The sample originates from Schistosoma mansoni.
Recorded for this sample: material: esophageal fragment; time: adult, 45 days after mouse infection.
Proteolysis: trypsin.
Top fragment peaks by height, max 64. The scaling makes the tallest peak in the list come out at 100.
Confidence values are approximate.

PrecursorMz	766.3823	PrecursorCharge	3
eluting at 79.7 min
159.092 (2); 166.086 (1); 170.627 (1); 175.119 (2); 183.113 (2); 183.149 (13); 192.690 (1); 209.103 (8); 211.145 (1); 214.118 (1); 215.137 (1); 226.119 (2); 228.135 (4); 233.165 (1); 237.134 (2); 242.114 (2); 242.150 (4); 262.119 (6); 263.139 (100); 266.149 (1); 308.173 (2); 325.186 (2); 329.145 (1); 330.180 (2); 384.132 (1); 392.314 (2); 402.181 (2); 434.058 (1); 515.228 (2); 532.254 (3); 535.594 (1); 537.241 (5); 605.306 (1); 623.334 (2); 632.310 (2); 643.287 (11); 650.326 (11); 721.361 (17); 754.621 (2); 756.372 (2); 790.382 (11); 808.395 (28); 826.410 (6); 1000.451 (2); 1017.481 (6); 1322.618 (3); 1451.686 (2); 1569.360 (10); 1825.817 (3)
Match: AHVNDLASPGSC[+57.0215]LQLFNPIPF
Estimated confidence: 0.90
PTMs: carbamidomethylation on C12
Precursor error: -2.6 ppm
Intensity explained: 78%
Bond coverage: 9 of 20
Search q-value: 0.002
Source protein: Putative collagen alpha-1(V) chain (G4V8A8)
Measured neutral mass: 2296.125 Da
Specificity: one end was not made by the enzyme
Peak labels: 166.086 = y1 | 183.149 = internal PI-CO | 209.103 = b2 | 211.145 = internal PI | 214.118 = internal VN | 237.134 = internal HV | 242.114 = internal SPG | 242.150 = internal LQ | 262.119 = internal FN | 263.139 = y2 | 308.173 = b3 | 325.186 = internal NPI | 329.145 = internal VND | 402.181 = internal C[+57.0215]LQ | 515.228 = internal PGSC[+57.0215]L | 537.241 = b5 | 632.310 = b6-H2O | 643.287 = internal PGSC[+57.0215]LQ | 650.326 = b6 | 721.361 = b7 | 790.382 = b8-H2O | 808.395 = b8 | 1322.618 = b13